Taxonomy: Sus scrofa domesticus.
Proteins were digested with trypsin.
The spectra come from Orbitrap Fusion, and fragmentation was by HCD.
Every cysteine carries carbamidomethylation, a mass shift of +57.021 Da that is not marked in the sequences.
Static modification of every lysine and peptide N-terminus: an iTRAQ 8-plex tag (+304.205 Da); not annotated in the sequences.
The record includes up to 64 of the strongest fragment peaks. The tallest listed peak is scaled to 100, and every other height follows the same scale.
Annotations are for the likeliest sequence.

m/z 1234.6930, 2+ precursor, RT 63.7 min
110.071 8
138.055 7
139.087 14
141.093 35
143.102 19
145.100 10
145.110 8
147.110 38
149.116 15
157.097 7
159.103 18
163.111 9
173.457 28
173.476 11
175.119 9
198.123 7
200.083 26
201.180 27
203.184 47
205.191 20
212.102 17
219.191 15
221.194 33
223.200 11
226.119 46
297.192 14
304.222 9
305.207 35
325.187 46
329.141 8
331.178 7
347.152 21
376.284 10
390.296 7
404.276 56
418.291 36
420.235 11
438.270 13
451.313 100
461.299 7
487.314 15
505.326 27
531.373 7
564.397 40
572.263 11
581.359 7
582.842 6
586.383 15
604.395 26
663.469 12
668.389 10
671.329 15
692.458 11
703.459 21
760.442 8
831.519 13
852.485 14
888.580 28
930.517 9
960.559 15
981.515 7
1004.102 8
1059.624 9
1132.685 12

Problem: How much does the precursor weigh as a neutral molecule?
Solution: Take the m/z, subtract 1.00728, multiply what remains by 2, and you get 2467.371 Da.

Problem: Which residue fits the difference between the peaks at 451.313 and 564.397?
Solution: The difference is 113.084, which corresponds to leucine or isoleucine (L/I), residue mass 113.084.

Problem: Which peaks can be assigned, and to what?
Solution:
376.284	a1+
404.276	b1+
451.313	y1+
487.314	b2-H2O+
505.326	b2+
564.397	y2+
586.383	b3-H2O+
604.395	b3+
692.458	y4+
703.459	b4+
831.519	b5+
852.485	y5+
960.559	b6+
1059.624	b7+

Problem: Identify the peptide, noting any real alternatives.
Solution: VTVVQEVDTVEICGALK
Reliability: firm, 99%

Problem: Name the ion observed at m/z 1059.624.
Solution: Identity of m/z 1059.624: b7+ - the first 7 residues (VTVVQEV), charge 1+.

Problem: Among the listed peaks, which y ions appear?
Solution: y1, y2, y4 and y5.